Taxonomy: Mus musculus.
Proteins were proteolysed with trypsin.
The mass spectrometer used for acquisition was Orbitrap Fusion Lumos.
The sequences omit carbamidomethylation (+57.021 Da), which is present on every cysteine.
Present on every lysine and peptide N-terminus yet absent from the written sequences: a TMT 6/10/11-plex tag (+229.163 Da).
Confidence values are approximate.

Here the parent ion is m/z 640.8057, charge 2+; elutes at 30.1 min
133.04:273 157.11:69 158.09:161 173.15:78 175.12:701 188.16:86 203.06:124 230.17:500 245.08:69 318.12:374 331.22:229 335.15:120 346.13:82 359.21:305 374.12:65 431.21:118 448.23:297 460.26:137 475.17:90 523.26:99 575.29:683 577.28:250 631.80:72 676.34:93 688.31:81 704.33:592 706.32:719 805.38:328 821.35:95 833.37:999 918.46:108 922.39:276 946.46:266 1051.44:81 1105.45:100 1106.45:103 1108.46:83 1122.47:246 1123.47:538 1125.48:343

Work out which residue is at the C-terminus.
The residue is arginine (R).

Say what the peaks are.
C(cam) immonium (133.04) | y1-H2O (157.11) | y1-NH3 (158.09) | y1 (175.12) | intact tag (230.17) | int(DE) (245.08) | y2-NH3 (318.12) | a1 (331.22) | y2 (335.15) | int(TDE) (346.13) | b1 (359.21) | int(DEE) (374.12) | y3-NH3 (431.21) | y3 (448.23) | b2 (460.26) | int(TDEE) (475.17) | b3 (575.29) | y4 (577.28) | prec-H2O++ (631.80) | a4 (676.34) | y5-H2O (688.31) | b4 (704.33) | y5 (706.32) | a5 (805.38) | y6 (821.35) | b5 (833.37) | a6 (918.46) | y7 (922.39) | b6 (946.46)

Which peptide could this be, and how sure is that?
ETDEELCR (prob. 0.99)

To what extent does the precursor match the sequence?
By calculation the m/z is 640.8031, which means an error of +4.0 ppm.

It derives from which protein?
Na(+)/H(+) exchange regulatory cofactor NHE-RF2 (Nherf2, Q9JHL1), residues 91 to 98.

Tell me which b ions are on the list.
b1, b2, b3, b4, b5 and b6.